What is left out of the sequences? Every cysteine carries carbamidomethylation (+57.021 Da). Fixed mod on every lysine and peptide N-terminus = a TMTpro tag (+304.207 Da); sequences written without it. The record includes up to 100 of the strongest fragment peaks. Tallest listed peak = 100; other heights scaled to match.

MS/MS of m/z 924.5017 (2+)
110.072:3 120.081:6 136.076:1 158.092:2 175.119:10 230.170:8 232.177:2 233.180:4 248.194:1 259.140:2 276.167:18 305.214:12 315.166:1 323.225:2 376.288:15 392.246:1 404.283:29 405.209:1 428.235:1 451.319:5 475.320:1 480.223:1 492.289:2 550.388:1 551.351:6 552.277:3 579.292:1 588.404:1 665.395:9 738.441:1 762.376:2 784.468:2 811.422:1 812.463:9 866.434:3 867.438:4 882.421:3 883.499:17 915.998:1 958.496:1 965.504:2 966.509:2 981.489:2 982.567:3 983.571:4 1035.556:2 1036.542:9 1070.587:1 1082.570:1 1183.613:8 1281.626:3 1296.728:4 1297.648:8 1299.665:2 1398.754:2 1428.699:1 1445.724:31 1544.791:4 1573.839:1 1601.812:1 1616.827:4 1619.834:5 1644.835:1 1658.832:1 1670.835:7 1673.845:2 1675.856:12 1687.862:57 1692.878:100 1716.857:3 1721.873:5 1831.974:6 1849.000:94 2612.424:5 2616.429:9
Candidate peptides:
#1 VFNFAVSNIFETR: 99%
Modifications: only the fixed ones; Chemical formula: C80[13C]7H131N19[15N]2O23; Mass error: -0.7 ppm; Matched intensity: 31%; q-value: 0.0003; Protein's organism: Python bivittatus; Order not shown by the fragments: S7-I9
Fragment ions: 120.081 = immonium F, 158.092 = y1-NH3, 175.119 = y1, 259.140 = y2-NH3, 276.167 = y2, 305.214 = intact tag, 315.166 = int(SNI), 376.288 = a1, 404.283 = b1, 405.209 = y3, 480.223 = int(FNFA), 551.351 = b2, 552.277 = y4, 665.395 = b3, 762.376 = y6-NH3, 784.468 = a4, 812.463 = b4, 866.434 = y7, 883.499 = b5, 965.504 = y8, 982.567 = b6, 1036.542 = y9, 1183.613 = y10, 1296.728 = b9, 1297.648 = y11

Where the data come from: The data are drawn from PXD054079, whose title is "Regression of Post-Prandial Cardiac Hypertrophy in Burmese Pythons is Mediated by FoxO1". The sample comes from Python bivittatus. Digestion enzyme: trypsin. Recorded on Q Exactive HF-X. Fragments with a clear isotope pattern were recalculated as singly charged ions.